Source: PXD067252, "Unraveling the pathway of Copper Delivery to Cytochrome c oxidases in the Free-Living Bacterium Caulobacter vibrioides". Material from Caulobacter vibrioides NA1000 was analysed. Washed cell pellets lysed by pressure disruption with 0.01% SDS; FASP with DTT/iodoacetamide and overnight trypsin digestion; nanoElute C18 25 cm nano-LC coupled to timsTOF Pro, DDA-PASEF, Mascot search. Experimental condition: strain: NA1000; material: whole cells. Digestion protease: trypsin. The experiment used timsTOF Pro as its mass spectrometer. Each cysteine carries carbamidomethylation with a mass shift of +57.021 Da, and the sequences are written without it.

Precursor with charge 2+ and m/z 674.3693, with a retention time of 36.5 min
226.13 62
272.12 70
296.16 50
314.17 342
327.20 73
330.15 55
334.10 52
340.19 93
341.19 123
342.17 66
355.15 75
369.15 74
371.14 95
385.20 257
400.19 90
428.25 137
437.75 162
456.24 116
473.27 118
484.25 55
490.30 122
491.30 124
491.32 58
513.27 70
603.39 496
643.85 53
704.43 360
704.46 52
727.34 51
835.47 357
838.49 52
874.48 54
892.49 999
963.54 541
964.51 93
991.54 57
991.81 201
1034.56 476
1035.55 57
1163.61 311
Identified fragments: y4 (490.30), y5 (603.39), y6 (704.43), y7 (835.47), y8 (892.49), y9 (963.54), y10 (1034.56), y11 (1163.61), b3 (314.17), b4 (385.20), b5 (456.24), b6 (513.27), y4-NH3 (473.27), y8-H2O (874.48), y8-H2O 2+ (437.75), b3-H2O (296.16), b8-H2O (727.34), a5 (428.25), int(Q(deam)AA) (272.12)
Peptide call: ALQ(deam)AAGMTITTIR
Reliability: 0.99
Other contenders: none found
Elemental formula: C57H102N16O19S
Share of listed intensity explained: 75%
Bond coverage: 8 of 12
From protein: Small ribosomal subunit protein uS11 (rpsK, B8H4F7)
Protein positions: 99-111